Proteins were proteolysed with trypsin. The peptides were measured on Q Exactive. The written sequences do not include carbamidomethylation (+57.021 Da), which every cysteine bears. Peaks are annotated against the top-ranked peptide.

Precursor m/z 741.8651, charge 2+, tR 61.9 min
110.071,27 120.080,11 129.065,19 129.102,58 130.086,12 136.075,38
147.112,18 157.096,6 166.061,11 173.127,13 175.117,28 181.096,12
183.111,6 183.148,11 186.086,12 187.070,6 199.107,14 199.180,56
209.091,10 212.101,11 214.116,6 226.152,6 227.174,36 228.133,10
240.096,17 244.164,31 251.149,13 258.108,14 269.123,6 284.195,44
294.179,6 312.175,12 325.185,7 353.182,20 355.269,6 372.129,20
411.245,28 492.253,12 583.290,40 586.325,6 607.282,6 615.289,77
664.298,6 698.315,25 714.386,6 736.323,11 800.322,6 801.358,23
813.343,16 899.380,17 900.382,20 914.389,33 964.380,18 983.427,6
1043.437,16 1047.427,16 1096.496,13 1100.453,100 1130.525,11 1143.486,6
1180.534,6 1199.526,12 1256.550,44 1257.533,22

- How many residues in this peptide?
  14 residues long.

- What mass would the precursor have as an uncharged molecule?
  Using (m/z − 1.00728) × 2, the mass is 1481.716 Da.

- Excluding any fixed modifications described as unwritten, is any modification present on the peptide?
  No, none.

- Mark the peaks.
  y1 175.117 | y2 312.175 | y3 411.245 | y5 583.290 | y6 698.315 | y7 813.343 | y8 914.389 | y9 1043.437 | y10 1100.453 | y11 1199.526 | y12 1256.550 | b2 227.174 | b3 284.195 | a2 199.180 | GV-CO internal 129.102 | GV internal 157.096 | GE internal 187.070 | GVG internal 214.116 | immonium H 110.071

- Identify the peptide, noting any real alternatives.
  LLGVGETDDGDVHR - 99%

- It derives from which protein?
  Tumor protein p53-inducible protein 11 (MEDL_10676, A0A8S3QKI6), residues 29 to 42; it is shared, with other genes numbering 1.